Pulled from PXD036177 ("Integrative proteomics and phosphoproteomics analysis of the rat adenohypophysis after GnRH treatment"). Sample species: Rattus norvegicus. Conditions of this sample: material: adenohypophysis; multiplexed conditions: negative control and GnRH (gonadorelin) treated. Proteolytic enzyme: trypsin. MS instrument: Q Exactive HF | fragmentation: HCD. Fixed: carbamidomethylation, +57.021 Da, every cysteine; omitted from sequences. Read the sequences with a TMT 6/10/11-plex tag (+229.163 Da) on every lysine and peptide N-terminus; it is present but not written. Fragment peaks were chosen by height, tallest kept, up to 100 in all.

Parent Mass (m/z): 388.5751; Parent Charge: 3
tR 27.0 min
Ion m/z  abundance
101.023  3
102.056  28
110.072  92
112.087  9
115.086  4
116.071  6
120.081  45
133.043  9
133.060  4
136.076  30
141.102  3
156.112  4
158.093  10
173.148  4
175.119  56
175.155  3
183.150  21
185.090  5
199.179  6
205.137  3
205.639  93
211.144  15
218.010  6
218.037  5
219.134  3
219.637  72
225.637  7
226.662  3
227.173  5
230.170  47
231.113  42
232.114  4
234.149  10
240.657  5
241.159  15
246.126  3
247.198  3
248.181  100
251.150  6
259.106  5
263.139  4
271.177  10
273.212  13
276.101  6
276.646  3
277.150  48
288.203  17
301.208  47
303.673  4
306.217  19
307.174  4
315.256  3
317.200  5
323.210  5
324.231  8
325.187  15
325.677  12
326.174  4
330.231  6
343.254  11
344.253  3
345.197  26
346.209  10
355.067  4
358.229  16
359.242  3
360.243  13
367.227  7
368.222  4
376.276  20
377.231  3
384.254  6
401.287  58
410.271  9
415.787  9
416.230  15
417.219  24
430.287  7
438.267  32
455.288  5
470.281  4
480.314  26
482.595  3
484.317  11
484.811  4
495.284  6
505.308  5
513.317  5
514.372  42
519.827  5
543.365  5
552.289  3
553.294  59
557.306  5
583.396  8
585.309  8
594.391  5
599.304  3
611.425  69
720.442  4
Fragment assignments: 175.12: y1 +R; 288.20: y2 +L; 401.29: y3 +L; 514.37: y4 +L; 611.43: y5 +P; 306.22: y5 2+; 301.21: b1 +A; 438.27: b2 +H; 219.64: b2 2+; 553.29: b3 +D; 277.15: b3 2+; 325.68: b4 2+ +P; 158.09: y1-NH3; 271.18: y2-NH3; 273.21: a1; 410.27: a2; 183.15: internal PL-CO; 211.14: internal PL; 324.23: internal PLL; 326.17: internal DPL; 110.07: immonium H; 112.09: immonium R-NH3; 230.17: tag ion
Putative peptide: AHDPLLLR
Probability correct: 99%
Runners-up: none close
Calculated monoisotopic mass: 1162.7025 Da
Intensity explained: 48%
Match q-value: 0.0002
Protein: Crystallin beta-gamma domain containing 3 (Crybg3, M0RDY6)
Position in protein: 1165-1172
Observed mass: 1162.703 Da
Order taken from the database: none